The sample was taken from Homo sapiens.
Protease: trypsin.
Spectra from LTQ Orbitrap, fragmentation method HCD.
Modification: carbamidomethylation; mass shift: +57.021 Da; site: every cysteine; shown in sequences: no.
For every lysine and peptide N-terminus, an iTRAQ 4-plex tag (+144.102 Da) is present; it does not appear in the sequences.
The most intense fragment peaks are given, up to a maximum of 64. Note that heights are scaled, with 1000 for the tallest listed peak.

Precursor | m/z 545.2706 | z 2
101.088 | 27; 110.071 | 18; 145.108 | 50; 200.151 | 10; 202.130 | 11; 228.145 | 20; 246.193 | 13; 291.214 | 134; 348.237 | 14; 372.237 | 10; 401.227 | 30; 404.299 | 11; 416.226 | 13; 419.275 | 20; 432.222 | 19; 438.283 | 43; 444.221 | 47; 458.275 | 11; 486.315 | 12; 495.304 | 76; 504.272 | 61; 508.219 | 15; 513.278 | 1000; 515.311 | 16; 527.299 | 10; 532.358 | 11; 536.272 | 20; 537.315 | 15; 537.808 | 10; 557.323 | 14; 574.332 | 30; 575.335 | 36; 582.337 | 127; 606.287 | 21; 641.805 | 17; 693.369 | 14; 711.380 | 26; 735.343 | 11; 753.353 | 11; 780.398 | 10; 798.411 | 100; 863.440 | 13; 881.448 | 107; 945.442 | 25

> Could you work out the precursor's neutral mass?
Take the m/z, subtract 1.00728, multiply what remains by 2, and you get 1088.527 Da.

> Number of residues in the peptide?
The peptide has 7 residues.

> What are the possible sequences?
* M[+15.9949]SESGFK | probable

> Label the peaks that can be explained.
291.214 (y1) | 438.283 (y2) | 495.304 (y3) | 582.337 (y4) | 711.380 (y5) | 798.411 (y6) | 508.219 (b3) | 693.369 (y5-H2O) | 780.398 (y6-H2O) | 444.221 (b3-CH4SO) | 735.343 (b6-CH4SO) | 513.278 (p-CH4SO++) | 536.272 (p-H2O++) | 145.108 (tag ion)

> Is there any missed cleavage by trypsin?
Missed sites: 0.

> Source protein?
Fibronectin (FN1, P02751), residues 2315 to 2321.